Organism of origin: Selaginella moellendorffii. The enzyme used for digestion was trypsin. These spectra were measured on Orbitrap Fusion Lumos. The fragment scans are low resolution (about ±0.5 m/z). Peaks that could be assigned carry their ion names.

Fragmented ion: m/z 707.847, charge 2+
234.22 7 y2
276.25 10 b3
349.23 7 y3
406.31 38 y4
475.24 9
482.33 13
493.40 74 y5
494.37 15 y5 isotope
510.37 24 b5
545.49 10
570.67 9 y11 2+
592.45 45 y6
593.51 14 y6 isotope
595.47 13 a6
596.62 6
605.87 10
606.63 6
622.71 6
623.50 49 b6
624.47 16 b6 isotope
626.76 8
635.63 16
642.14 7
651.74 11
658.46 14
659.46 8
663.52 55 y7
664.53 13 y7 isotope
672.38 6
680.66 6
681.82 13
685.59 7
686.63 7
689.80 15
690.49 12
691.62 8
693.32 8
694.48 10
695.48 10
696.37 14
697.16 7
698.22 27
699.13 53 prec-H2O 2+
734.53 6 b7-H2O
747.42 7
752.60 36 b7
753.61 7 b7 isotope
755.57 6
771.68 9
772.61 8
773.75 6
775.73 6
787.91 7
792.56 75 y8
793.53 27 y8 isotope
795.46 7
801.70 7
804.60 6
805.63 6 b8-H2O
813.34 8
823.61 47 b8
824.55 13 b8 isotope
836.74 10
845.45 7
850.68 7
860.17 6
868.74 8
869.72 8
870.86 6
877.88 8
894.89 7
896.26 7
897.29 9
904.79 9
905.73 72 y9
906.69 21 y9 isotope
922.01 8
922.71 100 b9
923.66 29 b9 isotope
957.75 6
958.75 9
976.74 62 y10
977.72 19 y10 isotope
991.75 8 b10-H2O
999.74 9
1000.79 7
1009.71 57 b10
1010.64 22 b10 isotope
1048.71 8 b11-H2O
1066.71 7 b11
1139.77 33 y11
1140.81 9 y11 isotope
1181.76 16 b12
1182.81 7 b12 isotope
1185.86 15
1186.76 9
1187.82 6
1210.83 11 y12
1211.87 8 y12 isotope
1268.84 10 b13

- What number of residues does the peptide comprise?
  It contains 14 residues.

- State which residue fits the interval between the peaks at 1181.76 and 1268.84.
  For a gap of 87.08, the match is serine (S), with residue mass 87.03.

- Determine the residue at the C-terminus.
  It is lysine (K).

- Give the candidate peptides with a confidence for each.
  GFAYALEAVSGDSK
Confidence: secure, 99%

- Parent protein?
  glucan endo-1,3-beta-D-glucosidase (SELMODRAFT_100942, D8RTC9), residues 628 to 641 (shared; other genes: 1).

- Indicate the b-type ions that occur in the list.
  b3, b5, b6, b7, b8, b9, b10, b11, b12 and b13.

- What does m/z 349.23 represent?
  Ion: y3. m/z: 349.23. Corresponds to the last 3 residues (DSK), charge 1+.

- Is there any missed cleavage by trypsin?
  Missed cleavages: none.